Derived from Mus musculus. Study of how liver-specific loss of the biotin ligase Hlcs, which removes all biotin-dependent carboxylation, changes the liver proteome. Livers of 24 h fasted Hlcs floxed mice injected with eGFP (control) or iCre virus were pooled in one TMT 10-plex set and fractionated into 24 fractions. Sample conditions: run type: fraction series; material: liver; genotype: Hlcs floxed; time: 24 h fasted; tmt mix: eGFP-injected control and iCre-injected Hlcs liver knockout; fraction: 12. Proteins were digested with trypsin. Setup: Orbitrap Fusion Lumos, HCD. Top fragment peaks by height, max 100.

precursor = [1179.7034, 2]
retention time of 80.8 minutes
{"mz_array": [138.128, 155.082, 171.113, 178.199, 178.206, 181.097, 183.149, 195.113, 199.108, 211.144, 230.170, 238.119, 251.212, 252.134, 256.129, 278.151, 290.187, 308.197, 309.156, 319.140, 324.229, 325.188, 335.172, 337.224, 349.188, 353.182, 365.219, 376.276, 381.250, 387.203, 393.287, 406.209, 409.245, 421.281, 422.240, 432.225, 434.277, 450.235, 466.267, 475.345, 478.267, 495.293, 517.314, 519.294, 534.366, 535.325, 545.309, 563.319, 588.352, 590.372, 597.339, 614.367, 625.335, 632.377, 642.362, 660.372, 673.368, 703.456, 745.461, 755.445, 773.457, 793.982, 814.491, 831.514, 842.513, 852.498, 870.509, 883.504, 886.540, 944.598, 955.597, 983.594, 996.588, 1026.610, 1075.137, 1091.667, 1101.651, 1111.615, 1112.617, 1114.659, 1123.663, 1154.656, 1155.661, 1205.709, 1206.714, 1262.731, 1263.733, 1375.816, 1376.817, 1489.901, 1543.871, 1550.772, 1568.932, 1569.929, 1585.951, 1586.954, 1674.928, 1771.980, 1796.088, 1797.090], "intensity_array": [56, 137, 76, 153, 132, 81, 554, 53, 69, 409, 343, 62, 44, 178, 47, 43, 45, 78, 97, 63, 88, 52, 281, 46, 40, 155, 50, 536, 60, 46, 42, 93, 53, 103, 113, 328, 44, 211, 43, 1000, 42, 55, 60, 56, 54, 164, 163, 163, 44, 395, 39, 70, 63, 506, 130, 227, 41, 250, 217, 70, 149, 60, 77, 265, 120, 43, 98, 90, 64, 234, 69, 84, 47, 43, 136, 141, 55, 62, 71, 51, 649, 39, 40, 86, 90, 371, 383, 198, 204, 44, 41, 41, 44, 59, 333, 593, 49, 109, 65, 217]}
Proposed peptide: LPPGPTPLPIIGNFLQIDVK(tmt), almost certain
Formula: C110[13C]4H185N24[15N]O28; Theoretical neutral mass: 2357.3925 Da; Precursor error: -0.1 ppm; Explained intensity: 76%; Bond coverage: 17 of 19; Source protein: Cytochrome P450 2C29 (Cyp2c29, Q64458)
Ions assigned: 155.082 [int. PG] | 171.113 [int. IG] | 181.097 [int. PT-H2O] | 183.149 [a2] | 195.113 [int. PP] | 199.108 [int. PT] | 211.144 [b2] | 230.170 [intact tag] | 238.119 [int. GPT-H2O] | 252.134 [int. PPG] | 256.129 [int. GPT] | 290.187 [b3-H2O] | 308.197 [b3] | 319.140 [int. GNF] | 324.229 [int. LPI] | 337.224 [a4] | 349.188 [int. PPGP] | 353.182 [int. PGPT] | 365.219 [b4] | 376.276 [y1] | 381.250 [int. PIIG] | 409.245 [int. PTPL] | 421.281 [int. PLPI] | 432.225 [int. IGNF] | 450.235 [int. PPGPT] | 475.345 [y2] | 495.293 [int. PIIGN] | 534.366 [int. PLPII] | 535.325 [a6] | 545.309 [b6-H2O] | 563.319 [b6] | 590.372 [y3] | 632.377 [a7] | 642.362 [b7-H2O] | 660.372 [b7] | 703.456 [y4] | 745.461 [a8] | 755.445 [b8-H2O] | 773.457 [b8] | 814.491 [y5-NH3] | 831.514 [y5] | 842.513 [a9] | 852.498 [b9-H2O] | 870.509 [b9] | 944.598 [y6] | 955.597 [a10] | 983.594 [b10] | 1091.667 [y7] | 1114.659 [y19-NH3^2] | 1205.709 [y8] | 1206.714 [y8+i] | 1262.731 [y9] | 1263.733 [y9+i] | 1375.816 [y10] | 1376.817 [y10+i] | 1568.932 [y12-NH3] | 1569.929 [y12-NH3+i] | 1585.951 [y12] | 1586.954 [y12+i] | 1796.088 [y14]